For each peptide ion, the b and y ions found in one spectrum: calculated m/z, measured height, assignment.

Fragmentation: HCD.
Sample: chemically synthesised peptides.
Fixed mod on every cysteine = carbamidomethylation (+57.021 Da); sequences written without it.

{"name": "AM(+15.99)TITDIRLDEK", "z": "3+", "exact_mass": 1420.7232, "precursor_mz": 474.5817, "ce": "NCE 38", "mz": [147.11, 219.08, 276.16, 320.13, 387.23, 391.18, 444.74, 495.27, 504.27, 551.81, 602.33, 660.37, 773.45, 888.48, 989.53, 1102.61], "h": [65, 56, 98, 23, 100, 6, 6, 37, 10, 19, 5, 13, 94, 26, 92, 10], "label": ["y1+", "b2+", "y2+", "b3+", "y6++", "y3+", "y7++", "y8++", "y4+", "y9++", "y10++", "y5+", "y6+", "y7+", "y8+", "y9+"]}

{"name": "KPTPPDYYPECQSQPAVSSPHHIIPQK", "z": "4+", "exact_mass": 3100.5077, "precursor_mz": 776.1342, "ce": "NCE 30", "mz": [147.11, 226.15, 275.17, 327.20, 372.22, 470.93, 481.73, 485.31, 530.26, 572.32, 594.78, 621.85, 636.34, 705.90, 714.02, 735.45, 738.83, 768.38, 769.93, 782.34, 799.40, 813.44, 835.38, 846.37, 872.51, 877.47, 957.49, 959.46, 962.46, 969.56, 1056.59, 1070.53, 1143.63, 1188.56, 1242.70, 1348.59, 1410.79], "h": [6, 10, 3, 7, 100, 11, 2, 14, 5, 7, 3, 8, 9, 85, 22, 3, 3, 5, 2, 6, 33, 15, 2, 2, 2, 5, 6, 2, 61, 10, 3, 6, 11, 15, 3, 6, 8], "label": ["y1+", "b2+", "y2+", "b3+", "y3+", "y13+++", "b8++", "y4+", "b9++", "y10++", "b10++", "y11++", "b6+", "y13++", "y19+++", "y6+", "b12++", "y20+++", "y14++", "b13++", "b7+", "y15++", "b22+++", "b14++", "y7+", "y16++", "y17++", "y25+++", "b8+", "y8+", "y9+", "y19++", "y10+", "b10+", "y11+", "b11+", "y13+"]}

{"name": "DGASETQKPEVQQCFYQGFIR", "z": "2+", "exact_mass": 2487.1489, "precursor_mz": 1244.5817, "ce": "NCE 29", "mz": [175.12, 244.09, 288.20, 331.12, 435.27, 460.17, 492.29, 561.22, 620.35, 689.27, 783.41, 817.37, 836.40, 900.45, 914.42, 930.48, 964.48, 1015.00, 1043.46, 1079.52, 1090.51, 1123.04, 1142.53, 1158.56, 1187.07, 1218.57, 1270.59, 1346.63, 1398.65, 1445.70, 1574.74, 1671.79, 1799.89, 1927.95], "h": [6, 2, 2, 2, 1, 5, 7, 8, 5, 13, 5, 10, 4, 20, 2, 4, 5, 14, 4, 4, 7, 6, 6, 2, 37, 10, 3, 14, 2, 7, 2, 100, 8, 2], "label": ["y1+", "b3+", "y2+", "b4+", "y3+", "b5+", "y4+", "b6+", "y5+", "b7+", "y6+", "b8+", "y13++", "y14++", "b9+", "y7+", "y15++", "y16++", "b10+", "y17++", "y8+", "y18++", "b11+", "y19++", "y20++", "y9+", "b12+", "y10+", "b13+", "y11+", "y12+", "y13+", "y14+", "y15+"]}

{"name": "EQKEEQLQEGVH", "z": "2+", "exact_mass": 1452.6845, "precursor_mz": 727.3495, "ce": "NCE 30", "mz": [156.08, 255.15, 258.11, 312.17, 386.20, 441.21, 515.25, 569.27, 598.80, 644.29, 662.83, 682.35, 772.35, 810.41, 885.43, 939.45, 1068.50, 1196.59, 1298.62], "h": [100, 8, 15, 26, 3, 20, 10, 17, 34, 7, 3, 20, 3, 11, 5, 23, 25, 15, 6], "label": ["y1+", "y2+", "b2+", "y3+", "b3+", "y4+", "b4+", "y5+", "y10++", "b5+", "y11++", "y6+", "b6+", "y7+", "b7+", "y8+", "y9+", "y10+", "b11+"]}